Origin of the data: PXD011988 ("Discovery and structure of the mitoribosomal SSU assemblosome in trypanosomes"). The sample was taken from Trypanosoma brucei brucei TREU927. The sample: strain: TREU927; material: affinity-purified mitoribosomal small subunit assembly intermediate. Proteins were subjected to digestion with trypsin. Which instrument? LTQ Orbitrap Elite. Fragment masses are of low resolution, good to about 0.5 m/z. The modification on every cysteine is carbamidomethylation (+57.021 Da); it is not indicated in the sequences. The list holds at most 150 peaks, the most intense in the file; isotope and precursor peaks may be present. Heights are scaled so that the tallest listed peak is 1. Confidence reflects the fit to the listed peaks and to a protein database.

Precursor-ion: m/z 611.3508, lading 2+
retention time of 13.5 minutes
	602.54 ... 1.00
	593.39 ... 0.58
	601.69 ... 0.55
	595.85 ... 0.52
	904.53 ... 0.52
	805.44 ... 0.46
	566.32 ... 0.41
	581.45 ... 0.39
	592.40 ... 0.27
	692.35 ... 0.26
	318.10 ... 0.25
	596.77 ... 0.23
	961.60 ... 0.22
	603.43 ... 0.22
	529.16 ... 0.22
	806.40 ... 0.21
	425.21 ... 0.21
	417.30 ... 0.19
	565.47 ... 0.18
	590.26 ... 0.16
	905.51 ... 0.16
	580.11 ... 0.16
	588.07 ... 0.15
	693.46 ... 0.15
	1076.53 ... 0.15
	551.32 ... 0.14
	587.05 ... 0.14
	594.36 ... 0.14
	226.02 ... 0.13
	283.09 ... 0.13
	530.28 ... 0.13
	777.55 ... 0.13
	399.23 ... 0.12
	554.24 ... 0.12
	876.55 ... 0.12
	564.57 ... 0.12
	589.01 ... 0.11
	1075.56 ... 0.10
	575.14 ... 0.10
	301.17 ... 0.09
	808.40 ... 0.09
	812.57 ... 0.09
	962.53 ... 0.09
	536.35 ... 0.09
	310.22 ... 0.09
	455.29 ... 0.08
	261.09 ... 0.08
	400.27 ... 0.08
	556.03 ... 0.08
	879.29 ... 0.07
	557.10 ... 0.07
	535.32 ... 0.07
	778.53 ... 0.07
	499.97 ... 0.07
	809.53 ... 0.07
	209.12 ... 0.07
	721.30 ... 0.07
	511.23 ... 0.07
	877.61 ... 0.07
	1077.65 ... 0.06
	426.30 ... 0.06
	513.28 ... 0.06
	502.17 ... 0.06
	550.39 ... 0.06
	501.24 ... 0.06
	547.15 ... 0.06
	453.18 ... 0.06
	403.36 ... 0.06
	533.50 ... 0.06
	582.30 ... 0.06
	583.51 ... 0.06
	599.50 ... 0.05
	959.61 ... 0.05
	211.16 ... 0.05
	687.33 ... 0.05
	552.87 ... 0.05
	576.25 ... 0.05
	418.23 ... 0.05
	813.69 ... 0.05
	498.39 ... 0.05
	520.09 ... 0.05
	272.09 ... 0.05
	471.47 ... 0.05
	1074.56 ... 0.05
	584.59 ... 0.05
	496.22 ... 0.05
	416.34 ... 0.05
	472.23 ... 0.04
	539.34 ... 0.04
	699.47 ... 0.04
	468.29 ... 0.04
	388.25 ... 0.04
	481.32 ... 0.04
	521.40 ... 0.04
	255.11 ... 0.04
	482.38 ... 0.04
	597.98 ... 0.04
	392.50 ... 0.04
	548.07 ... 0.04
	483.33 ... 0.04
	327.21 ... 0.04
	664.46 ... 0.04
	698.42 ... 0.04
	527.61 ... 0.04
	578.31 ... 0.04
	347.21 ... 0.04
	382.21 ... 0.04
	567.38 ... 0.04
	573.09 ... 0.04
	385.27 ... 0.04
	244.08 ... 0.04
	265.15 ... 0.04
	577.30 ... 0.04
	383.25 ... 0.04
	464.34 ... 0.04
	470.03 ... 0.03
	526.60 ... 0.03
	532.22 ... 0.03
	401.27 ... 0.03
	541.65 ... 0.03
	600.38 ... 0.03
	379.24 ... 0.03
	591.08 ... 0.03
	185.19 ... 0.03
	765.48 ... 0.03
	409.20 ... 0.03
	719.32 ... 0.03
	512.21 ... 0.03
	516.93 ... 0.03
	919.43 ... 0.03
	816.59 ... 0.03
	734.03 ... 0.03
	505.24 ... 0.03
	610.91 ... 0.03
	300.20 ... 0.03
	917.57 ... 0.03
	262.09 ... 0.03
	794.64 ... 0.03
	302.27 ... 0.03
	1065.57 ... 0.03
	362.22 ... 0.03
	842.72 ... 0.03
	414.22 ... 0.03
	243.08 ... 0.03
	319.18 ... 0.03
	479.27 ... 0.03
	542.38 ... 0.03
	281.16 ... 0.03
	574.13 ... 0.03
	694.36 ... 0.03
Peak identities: y2 = 261.09, y3-NH3 = 301.17, y3 = 318.10, b3-H2O = 327.21, a4 = 388.25, b4-NH3 or y4-H2O = 399.23, b4 = 416.34, y4 = 417.30, y4 M+1 = 418.23, b5 = 529.16, precursor-H2O²⁺ = 602.54, b6 = 692.35, b7 = 805.44, b8 = 904.53, b8 M+1 = 905.51, b9 = 961.60, b9 M+1 = 962.53, y10 = 1065.57, b10 = 1075.56
Proposed peptide: RTSALYIVGNK
Confidence in the match: confident, 99%
Elemental formula: C54H92N16O16; Monoisotopic mass: 1220.6877 Da; Error: -0.6 ppm; Intensity explained: 27%; Backbone bonds with an ion: 8 of 10; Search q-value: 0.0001; Taxon: Trypanosoma brucei; Order not fixed by the main ion series: T2-A4